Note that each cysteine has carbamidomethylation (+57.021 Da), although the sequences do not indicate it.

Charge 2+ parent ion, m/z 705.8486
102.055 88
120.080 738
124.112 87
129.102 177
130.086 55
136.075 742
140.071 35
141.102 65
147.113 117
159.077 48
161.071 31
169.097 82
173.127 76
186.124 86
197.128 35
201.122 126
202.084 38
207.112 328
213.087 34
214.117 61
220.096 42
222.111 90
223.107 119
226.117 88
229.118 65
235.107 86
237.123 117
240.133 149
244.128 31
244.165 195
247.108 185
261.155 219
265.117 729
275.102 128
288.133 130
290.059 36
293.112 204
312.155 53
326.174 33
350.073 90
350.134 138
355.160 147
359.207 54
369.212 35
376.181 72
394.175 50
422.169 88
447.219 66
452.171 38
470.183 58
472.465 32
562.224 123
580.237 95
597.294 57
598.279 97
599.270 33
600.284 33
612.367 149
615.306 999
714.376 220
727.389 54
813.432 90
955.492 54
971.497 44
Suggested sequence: EYFGTVVPAADNK, 99%
Modifications: none | Formula: C64H95N15O21 | Calculated mass: 1409.6827 Da | Matched intensity: 65% | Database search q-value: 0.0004 | Observed mass: 1409.683 Da | Stretches of unproven order: E1-Y2, F3-V6, P8-A9
Peak assignments: y1 = 147.113 | y2 = 261.155 | y3 = 376.181 | y4 = 447.219 | y6 = 615.306 | y7 = 714.376 | b2 = 293.112 | y1-H2O = 129.102 | y1-NH3 = 130.086 | y2-NH3 = 244.128 | y6-H2O = 597.294 | y6-NH3 = 598.279 | b2-H2O = 275.102 | b3-H2O = 422.169 | b5-H2O = 580.237 | a1 = 102.055 | a2 = 265.117 | int. PA-CO = 141.102 | int. GT = 159.077 | int. PA = 169.097 | int. TV-CO = 173.127 | int. VP = 197.128 | int. TV = 201.122 | int. PAA = 240.133 | int. PAAD = 355.160 | imm. F = 120.080 | imm. Y = 136.075

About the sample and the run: The protein sample was treated with trypsin for digestion. The data come from Q Exactive. Where isotope peaks gave a fragment's charge, it was converted to its singly charged m/z.